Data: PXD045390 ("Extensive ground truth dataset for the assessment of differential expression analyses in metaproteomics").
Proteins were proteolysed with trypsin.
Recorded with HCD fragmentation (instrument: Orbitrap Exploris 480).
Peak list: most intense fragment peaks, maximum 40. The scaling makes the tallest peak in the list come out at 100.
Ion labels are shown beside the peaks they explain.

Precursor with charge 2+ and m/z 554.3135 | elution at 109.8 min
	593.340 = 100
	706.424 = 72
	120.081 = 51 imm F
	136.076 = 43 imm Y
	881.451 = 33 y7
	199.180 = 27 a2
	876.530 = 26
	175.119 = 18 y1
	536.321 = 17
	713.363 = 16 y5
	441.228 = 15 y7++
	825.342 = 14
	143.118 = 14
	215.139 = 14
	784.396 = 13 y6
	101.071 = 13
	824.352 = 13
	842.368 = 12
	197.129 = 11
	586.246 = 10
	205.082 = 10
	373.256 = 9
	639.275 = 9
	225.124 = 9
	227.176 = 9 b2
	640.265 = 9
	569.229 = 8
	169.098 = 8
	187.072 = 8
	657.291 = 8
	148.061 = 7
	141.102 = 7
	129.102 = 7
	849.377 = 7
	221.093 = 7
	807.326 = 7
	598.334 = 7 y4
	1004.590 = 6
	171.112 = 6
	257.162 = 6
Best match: LLPADLFYR
Est. probability: 0.99
Formula: C54H82N12O13; Theoretical neutral mass: 1106.6124 Da; Matched intensity: 34%; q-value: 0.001; Measured neutral mass: 1106.612 Da; Order not fixed by the main ion series: L6-Y8
Further peaks fit a co-eluting peptide: ELDNNAQGILGYVVR, charge 3, m/z 554.29; its peaks: y3 373.26, y4 536.32, b5 586.25, y5 593.34, y6 706.42, b8 842.37, y8 876.53, y9 1004.59